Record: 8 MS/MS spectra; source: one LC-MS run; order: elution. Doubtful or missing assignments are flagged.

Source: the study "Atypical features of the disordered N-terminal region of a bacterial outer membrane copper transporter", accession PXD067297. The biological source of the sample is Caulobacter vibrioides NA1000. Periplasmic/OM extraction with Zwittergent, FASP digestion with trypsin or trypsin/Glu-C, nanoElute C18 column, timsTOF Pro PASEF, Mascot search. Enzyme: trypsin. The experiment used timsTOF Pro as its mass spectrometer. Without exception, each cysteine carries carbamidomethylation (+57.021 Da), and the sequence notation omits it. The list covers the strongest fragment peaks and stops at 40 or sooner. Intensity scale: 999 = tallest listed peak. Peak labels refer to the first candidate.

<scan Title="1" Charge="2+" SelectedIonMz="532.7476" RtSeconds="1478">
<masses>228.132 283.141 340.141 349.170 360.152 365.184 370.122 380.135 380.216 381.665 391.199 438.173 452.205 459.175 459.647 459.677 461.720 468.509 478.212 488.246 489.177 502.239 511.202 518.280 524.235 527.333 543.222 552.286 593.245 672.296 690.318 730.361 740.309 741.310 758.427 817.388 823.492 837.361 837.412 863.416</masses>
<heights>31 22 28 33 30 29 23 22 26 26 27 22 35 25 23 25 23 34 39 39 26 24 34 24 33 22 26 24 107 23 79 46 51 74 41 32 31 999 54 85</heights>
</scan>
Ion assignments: 837.361: y7 | 593.245: y5 | 740.309: y6 | 488.246: internal PFDK | 478.212: y4 | 524.235: prec-NH3++ | 228.132: b2 | 360.152: internal PFD | 391.199: internal FDK
Proposed sequence: LNPFDKSDE
Confidence in the match: fairly confident

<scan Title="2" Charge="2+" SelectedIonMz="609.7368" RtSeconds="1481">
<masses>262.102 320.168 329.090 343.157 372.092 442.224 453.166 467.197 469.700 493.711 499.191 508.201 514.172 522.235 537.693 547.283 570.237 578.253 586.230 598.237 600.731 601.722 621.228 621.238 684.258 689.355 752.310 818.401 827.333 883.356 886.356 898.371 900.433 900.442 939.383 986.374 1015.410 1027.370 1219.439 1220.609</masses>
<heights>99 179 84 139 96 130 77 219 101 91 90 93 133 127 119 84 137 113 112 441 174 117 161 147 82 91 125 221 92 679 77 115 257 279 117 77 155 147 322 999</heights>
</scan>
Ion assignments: 883.356: b9 | 598.237: b6 | 467.197: b5 | 600.731: prec-H2O++ | 621.238: y6 | 499.191: b10-NH3++
Proposed sequence: SGHQGMPMGMAD
Confidence in the match: leaning

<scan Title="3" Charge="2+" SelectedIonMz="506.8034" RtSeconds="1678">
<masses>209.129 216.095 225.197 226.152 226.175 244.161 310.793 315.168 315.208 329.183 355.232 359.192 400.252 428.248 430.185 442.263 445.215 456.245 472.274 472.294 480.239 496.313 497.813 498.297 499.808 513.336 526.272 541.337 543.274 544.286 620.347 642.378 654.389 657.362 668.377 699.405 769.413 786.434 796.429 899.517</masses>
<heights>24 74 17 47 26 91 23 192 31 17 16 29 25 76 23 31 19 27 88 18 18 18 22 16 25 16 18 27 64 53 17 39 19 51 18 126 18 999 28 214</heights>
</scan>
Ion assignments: 786.434: y8 | 899.517: y9 | 315.168: internal SGAV | 699.405: y7 | 244.161: y2 | 472.274: y4 | 642.378: y6 | 442.263: b5 | 359.192: y3 | 541.337: b6 | 769.413: y8-NH3 | 329.183: internal LSGA | 498.297: prec-NH3++ | 513.336: a6
Proposed sequence: ILSGAVIDPK
Confidence in the match: confident

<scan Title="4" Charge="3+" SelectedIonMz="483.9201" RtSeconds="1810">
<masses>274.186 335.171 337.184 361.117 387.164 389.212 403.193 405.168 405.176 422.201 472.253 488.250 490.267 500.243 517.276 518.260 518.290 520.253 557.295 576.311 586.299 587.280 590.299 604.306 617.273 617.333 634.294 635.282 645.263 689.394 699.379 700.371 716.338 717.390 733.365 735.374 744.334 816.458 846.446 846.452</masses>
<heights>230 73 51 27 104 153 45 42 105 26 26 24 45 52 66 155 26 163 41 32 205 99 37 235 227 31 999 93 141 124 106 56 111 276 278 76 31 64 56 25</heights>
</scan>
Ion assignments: 634.294: y5 | 733.365: y6 | 717.390: b7 | 604.306: b6 | 274.186: y2 | 617.273: y5-NH3 | 586.299: b6-H2O | 520.253: y4 | 518.260: internal PGYSL | 389.212: y3 | 689.394: a7 | 716.338: y6-NH3 | 699.379: b7-H2O | 405.176: internal PGYS | 587.280: b6-NH3 | 517.276: b5 | 816.458: b8 | 700.371: b7-NH3 | 500.243: b5-NH3 | 337.184: b4-NH3 | 576.311: a6 | 361.117: internal NMD | 846.452: y7
Proposed sequence: KAPGYSLVNMDVR
Confidence in the match: confident

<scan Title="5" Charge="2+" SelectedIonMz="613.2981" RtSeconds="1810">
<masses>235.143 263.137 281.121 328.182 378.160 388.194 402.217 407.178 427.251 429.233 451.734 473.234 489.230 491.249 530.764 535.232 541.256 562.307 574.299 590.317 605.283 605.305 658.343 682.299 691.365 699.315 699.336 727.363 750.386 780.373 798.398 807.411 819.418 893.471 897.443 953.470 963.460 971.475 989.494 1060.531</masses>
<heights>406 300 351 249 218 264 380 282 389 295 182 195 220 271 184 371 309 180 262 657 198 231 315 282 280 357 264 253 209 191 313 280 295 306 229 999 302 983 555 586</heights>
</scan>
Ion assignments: 590.317: b5 | 1060.531: b10-H2O | 989.494: b9-H2O | 235.143: a2 | 535.232: y5 | 963.460: y9 | 263.137: b2 | 429.233: internal VDLT | 819.418: b7 | 407.178: y4 | 691.365: b6 | 491.249: internal YVDL
Proposed sequence: VYVDLTQTSAE
Confidence in the match: leaning

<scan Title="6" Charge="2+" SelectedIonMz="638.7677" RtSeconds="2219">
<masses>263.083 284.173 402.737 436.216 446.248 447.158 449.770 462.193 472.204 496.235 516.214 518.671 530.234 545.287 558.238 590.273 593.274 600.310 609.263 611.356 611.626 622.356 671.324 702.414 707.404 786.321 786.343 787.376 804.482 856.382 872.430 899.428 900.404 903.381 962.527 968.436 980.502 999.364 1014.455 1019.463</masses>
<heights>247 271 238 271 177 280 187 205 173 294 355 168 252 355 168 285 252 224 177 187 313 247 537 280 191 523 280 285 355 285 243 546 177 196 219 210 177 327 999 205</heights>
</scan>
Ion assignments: 1014.455: b9 | 899.428: b8 | 671.324: b6 | 786.343: b7 | 530.234: a5 | 263.083: y2 | 558.238: b5
Proposed sequence: DSAHFLDLDDE
Confidence in the match: confident

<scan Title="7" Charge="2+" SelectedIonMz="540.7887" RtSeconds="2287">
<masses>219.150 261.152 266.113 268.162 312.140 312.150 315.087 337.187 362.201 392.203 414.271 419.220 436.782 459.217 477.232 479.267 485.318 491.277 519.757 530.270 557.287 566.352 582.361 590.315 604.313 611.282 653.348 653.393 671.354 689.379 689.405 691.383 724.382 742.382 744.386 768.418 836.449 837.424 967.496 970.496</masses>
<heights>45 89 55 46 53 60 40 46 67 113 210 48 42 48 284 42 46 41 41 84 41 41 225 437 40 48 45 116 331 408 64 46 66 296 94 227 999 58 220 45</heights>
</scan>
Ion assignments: 836.449: y7 | 590.315: y5 | 689.379: y6 | 477.232: y4 | 967.496: y8 | 392.203: b3 | 261.152: y2 | 362.201: y3 | 459.217: y4-H2O | 491.277: b4
Proposed sequence: IMFVIDTNK
Confidence in the match: confident

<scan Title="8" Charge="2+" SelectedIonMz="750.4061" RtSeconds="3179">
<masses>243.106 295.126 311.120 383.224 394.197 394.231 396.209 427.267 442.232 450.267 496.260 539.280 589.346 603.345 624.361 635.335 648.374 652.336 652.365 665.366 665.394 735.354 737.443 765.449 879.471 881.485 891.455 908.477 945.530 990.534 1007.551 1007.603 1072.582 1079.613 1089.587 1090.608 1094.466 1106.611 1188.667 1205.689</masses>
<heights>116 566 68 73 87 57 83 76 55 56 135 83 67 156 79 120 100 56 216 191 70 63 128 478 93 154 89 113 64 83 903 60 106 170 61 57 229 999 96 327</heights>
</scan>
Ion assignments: 1106.611: b10 | 1007.551: b9 | 295.126: y2 | 765.449: b7 | 1205.689: b11 | 652.365: b6 | 635.335: b6-NH3 | 1188.667: b11-NH3 | 394.197: y3 | 539.280: b5 | 990.534: b9-NH3 | 665.394: internal PIINQV | 1089.587: b10-NH3 | 442.232: b4
Proposed sequence: VVENPIINQVVFE
Confidence in the match: confident